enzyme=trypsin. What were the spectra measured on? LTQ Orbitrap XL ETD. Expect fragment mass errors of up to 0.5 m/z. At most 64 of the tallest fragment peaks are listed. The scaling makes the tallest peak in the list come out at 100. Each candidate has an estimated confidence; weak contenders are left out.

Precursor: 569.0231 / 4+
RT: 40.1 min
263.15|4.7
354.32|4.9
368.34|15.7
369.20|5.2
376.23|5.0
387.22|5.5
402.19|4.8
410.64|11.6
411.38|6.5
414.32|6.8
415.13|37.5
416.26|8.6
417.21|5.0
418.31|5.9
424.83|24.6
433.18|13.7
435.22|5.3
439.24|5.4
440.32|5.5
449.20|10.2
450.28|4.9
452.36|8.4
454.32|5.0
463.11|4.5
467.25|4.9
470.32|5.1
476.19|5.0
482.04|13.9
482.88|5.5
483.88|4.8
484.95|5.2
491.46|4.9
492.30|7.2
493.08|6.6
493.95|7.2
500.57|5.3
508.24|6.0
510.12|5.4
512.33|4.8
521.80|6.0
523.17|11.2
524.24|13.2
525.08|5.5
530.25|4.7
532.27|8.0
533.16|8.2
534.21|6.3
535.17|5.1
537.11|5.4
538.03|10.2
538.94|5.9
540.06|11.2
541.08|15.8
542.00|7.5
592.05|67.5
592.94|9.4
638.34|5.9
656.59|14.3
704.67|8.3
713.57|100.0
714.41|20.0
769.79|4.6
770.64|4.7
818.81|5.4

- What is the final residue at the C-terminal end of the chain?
  R = arginine.

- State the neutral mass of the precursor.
  2272.063 Da, which is the difference m/z − 1.00728 multiplied by 4.

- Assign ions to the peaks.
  [(439.24, "y3 +YTR"), (592.05, "y9²⁺"), (656.59, "y10²⁺ +E"), (713.57, "y11²⁺ +N"), (452.36, "b4"), (638.34, "b5 +W"), (368.34, "b6²⁺ +P"), (424.83, "b7²⁺ +L"), (482.04, "b8²⁺ +N"), (449.20, "b11³⁺ +EPR")]

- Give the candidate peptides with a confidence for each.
  AQHDWPLNEPRPETYYTR
Estimated probability: 99%

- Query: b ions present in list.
  b4, b5, b6, b7, b8 and b11.